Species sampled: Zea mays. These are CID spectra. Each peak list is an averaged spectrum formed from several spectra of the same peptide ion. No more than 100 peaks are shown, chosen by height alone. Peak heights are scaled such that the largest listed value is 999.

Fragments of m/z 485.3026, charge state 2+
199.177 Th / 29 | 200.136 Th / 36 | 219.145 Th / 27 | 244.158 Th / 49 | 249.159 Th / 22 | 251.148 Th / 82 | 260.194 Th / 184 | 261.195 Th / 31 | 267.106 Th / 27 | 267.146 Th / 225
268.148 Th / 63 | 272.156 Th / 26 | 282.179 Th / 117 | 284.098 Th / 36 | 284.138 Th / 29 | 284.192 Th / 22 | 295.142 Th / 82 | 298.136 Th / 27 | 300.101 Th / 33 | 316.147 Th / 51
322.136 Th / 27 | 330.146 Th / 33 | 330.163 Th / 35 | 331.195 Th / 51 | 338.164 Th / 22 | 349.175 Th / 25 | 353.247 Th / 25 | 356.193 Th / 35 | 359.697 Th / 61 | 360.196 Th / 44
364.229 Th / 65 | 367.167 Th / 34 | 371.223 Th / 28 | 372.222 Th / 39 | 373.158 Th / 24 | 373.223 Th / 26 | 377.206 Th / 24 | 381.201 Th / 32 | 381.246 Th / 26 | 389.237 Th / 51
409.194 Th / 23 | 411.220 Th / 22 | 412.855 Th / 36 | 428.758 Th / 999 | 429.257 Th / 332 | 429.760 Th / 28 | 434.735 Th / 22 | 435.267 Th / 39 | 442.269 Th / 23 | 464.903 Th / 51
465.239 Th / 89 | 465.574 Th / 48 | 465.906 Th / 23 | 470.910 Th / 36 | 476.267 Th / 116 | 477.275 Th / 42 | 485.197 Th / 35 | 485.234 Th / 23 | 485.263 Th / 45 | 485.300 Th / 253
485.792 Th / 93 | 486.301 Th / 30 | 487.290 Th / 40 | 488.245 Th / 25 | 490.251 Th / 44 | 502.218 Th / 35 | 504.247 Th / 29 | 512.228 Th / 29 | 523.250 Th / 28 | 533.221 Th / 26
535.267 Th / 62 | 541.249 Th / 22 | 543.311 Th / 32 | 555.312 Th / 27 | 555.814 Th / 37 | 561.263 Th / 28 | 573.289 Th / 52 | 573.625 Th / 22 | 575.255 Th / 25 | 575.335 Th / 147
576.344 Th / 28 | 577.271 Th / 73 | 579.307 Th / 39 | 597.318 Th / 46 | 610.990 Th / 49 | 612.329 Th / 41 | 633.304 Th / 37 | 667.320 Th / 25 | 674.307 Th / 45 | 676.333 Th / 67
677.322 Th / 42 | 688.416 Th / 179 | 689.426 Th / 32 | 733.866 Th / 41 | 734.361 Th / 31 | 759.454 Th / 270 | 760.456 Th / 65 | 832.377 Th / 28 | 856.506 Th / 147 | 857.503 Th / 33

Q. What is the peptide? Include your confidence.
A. IPAIVSEIK
Confidence in the match: secure, 99%

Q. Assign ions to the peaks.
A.
260.194 y2
389.237 y3
476.267 y4
575.335 y5
688.416 y6
759.454 y7
856.506 y8
428.758 y8(2+)
282.179 b3
371.223 y3-18
485.300 p(2+)
284.192 int AIV
298.136 int VSE-18
316.147 int VSE
330.163 int SEI
381.246 int PAIV
597.318 int PAIVSE
261.195 y2+i
429.257 y8(2+)+i
429.760 y8(2+)+2i
477.275 y4+i
576.344 y5+i
689.426 y6+i
760.456 y7+i
857.503 y8+i

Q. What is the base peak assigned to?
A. Identity of m/z 428.758: y8(2+) - the last 8 residues (PAIVSEIK), charge 2+.

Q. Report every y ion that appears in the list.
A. y2, y3, y4, y5, y6, y7 and y8.

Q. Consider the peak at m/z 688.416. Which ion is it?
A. What appears at m/z 688.416 is y6, namely the last 6 residues (IVSEIK), charge 1+.

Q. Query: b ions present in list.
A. b3.